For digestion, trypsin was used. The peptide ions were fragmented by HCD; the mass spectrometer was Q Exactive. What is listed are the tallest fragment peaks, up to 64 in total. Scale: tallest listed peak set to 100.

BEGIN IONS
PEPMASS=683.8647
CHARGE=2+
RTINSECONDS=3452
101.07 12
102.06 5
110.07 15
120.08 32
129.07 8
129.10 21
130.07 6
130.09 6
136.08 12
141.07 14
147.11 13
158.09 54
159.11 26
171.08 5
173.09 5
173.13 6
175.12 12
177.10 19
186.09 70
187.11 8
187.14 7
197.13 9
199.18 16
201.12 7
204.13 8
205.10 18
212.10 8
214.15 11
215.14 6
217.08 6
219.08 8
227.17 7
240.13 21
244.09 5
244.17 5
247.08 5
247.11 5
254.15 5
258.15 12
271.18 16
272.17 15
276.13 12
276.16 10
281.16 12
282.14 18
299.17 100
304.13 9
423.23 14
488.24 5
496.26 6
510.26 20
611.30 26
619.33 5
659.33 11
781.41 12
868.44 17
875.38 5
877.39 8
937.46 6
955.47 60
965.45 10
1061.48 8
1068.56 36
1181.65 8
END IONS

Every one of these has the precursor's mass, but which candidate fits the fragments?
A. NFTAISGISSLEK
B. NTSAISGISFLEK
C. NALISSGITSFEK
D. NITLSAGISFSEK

C. Totals of matched b and y ions: 1 for A, 1 for B, 11 for C and 2 for D.

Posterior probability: 99%
Ions assigned:
102.06 → immonium E
120.08 → immonium F
129.10 → y1-H2O
130.09 → y1-NH3
147.11 → y1
158.09 → a2
173.13 → internal-IS-CO
186.09 → b2
187.14 → internal-IT-CO
197.13 → internal-IT-H2O
199.18 → internal-LI-CO
201.12 → internal-IS
215.14 → internal-IT
227.17 → internal-LI
258.15 → y2-H2O
271.18 → a3
281.16 → b3-H2O
282.14 → b3-NH3
299.17 → b3
423.23 → y3
510.26 → y4
611.30 → y5
781.41 → y7
868.44 → y8
937.46 → y9-H2O
955.47 → y9
1068.56 → y10
1181.65 → y11